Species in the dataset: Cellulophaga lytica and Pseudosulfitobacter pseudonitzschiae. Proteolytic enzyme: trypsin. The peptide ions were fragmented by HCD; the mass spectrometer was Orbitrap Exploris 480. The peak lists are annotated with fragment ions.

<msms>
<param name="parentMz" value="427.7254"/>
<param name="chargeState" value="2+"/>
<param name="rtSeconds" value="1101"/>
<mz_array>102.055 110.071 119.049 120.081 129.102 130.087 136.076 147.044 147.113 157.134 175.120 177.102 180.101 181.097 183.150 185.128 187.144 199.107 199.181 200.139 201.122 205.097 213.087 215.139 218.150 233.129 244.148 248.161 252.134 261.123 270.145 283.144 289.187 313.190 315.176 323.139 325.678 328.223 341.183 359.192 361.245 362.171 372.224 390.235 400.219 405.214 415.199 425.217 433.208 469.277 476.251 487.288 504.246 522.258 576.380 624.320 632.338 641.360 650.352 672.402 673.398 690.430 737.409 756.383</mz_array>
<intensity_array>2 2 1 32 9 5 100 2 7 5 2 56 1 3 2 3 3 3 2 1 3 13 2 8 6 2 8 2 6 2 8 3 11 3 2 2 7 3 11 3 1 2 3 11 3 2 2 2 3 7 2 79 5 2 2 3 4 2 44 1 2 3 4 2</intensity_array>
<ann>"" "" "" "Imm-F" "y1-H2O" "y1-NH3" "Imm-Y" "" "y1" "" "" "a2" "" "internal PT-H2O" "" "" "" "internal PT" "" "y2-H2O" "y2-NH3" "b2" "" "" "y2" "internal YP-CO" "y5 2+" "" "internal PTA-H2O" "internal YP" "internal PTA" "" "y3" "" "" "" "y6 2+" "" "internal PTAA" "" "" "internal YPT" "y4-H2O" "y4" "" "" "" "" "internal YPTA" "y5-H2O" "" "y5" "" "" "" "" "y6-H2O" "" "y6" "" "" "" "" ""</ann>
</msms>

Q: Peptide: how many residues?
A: Residue count: 8.

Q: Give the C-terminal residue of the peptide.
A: Lysine (K).

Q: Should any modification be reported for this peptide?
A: None.

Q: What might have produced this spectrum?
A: GFYPTAAK (confidence 99%)

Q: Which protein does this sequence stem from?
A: TonB-dependent receptor plug (Celly_2352, F0RGW7, Cellulophaga lytica), residues 994 to 1001.

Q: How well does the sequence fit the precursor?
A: Compared with the calculated m/z (427.7240), the error amounts to +3.3 ppm.

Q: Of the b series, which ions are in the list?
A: b2.

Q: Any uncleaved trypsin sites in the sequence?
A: No missed cleavages.